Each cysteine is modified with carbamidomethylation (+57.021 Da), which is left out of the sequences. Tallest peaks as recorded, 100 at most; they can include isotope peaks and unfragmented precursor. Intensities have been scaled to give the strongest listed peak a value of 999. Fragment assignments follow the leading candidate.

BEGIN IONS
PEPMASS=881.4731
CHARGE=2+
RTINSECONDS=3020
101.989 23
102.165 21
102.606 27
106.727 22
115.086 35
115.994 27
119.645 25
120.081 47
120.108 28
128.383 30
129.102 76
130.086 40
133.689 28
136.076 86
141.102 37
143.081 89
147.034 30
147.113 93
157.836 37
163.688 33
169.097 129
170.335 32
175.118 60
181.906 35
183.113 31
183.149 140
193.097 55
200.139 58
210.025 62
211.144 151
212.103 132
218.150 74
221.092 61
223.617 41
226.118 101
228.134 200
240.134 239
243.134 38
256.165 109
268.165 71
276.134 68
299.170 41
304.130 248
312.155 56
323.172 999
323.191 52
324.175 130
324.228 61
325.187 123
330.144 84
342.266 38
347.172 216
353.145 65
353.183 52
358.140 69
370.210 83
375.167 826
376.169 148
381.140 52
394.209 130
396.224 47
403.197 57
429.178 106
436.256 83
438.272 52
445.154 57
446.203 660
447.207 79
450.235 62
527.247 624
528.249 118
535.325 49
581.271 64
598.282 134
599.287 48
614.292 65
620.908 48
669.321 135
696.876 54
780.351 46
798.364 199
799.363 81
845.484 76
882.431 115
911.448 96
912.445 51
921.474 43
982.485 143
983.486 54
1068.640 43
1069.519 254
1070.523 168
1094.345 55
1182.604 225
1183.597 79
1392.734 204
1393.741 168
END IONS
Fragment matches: y1 (147.113), y2 (218.150), y5 (527.247), y6 (598.282), y7 (669.321), y8 (798.364), y9 (911.448), y10 (982.485), y11 (1069.519), y12 (1182.604), y14 (1392.734), y14++ (696.876), b2 (143.081), b3 (256.165), b4 (370.210), y1-H2O (129.102), y1-NH3 (130.086), y2-H2O (200.139), y8-H2O (780.351), b4-NH3 (353.183), b5-NH3 (450.235), a2 (115.086), AAP internal (240.134), ALN internal (299.170), PII internal (324.228), LNP internal (325.187), APN[Ammonia-loss]D internal (381.140), ALNP internal (396.224), LNPI internal (438.272), y5 M+1 (528.249), y6 M+1 (599.287), y8 M+1 (799.363), y9 M+1 (912.445), y10 M+1 (983.486), y11 M+1 (1070.523), y12 M+1 (1183.597), y14 M+1 (1393.741)
Ranked matches:
1) AALNPIISAIEAAPN[Ammonia-loss]DAK 70%

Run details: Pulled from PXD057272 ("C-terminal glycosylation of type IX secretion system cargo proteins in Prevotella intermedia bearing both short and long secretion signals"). Source organism: Prevotella intermedia ATCC 25611 = DSM 20706. Sample conditions: strain: ATCC 25611; medium: brain-heart infusion and tryptic soy broth with hemin, vitamin K and cysteine; time: 24 h growth. The protein sample was treated with trypsin for digestion. Instrument: Orbitrap Fusion Lumos.